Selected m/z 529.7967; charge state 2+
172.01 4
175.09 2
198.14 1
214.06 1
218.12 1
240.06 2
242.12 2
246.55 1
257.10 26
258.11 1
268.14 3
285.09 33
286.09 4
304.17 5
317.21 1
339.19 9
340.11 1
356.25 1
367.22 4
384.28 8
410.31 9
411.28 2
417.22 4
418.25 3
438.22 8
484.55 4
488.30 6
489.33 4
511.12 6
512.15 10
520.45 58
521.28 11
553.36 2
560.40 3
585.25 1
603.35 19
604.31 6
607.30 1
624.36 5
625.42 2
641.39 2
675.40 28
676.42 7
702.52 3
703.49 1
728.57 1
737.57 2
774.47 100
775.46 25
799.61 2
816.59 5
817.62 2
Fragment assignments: 317.21: y(3) +VAK | 418.25: y(4) +T | 560.40: y(6) +AA | 675.40: y(7) +D | 774.47: y(8) +V | 172.01: b(1) +[+57.0215]-N | 285.09: b(2) +L | 384.28: b(3) +V | 641.39: b(6) +DAA | 268.14: b(2)-NH3 | 367.22: b(3)-NH3 | 553.36: b(5)-NH3 | 624.36: b(6)-NH3 | 257.10: a(2) | 520.45: precursor-H2O^2 | 625.42: b(6)-NH3 13C | 676.42: y(7) 13C | 775.46: y(8) 13C
Ranked matches: {"[+57.0215]-NLVDAATVAK": "55%"}

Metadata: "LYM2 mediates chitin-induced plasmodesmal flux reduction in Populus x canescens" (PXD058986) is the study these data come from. The sample was obtained from Populus tremula x Populus alba. Conditions of this sample: strain: INRA 717-1B4; material: leaf; extract: chitin bead affinity pull-down, SDS-PAGE gel slice in-gel tryptic digest. Proteins were proteolysed with trypsin. Spectrometer: LTQ Orbitrap Velos. The fragment scans are low resolution (about ±0.5 m/z).